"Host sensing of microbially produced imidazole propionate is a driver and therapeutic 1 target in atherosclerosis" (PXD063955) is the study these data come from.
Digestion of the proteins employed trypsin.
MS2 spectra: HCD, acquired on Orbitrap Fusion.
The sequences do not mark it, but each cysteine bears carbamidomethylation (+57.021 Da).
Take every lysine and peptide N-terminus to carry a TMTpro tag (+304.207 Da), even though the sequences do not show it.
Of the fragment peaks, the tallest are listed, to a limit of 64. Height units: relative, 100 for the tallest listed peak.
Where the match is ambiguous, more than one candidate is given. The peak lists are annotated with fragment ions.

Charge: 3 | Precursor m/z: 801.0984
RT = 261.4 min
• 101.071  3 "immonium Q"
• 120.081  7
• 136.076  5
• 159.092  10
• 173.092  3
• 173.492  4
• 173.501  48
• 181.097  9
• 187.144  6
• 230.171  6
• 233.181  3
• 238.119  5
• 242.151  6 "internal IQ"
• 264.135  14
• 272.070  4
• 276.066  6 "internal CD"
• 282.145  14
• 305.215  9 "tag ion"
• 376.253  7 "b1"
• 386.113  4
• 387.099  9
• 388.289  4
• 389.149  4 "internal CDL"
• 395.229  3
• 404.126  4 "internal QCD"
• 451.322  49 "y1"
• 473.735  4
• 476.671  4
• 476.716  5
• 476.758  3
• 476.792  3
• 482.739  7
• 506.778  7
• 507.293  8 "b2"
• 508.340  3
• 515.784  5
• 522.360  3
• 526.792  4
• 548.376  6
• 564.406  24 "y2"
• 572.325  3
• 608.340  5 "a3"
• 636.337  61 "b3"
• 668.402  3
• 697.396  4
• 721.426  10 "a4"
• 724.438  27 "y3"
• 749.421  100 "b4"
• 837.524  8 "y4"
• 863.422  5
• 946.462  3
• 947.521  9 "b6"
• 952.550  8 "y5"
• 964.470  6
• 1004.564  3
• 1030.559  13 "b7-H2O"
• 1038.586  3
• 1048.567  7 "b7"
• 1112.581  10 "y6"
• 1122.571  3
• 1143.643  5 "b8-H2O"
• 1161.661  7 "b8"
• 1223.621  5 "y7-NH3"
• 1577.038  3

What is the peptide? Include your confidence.
AMEIPTTIQCDLCLK [0.99]

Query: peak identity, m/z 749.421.
Assignment for m/z 749.421: b4, i.e. the first 4 residues (AMEI), charge 1+.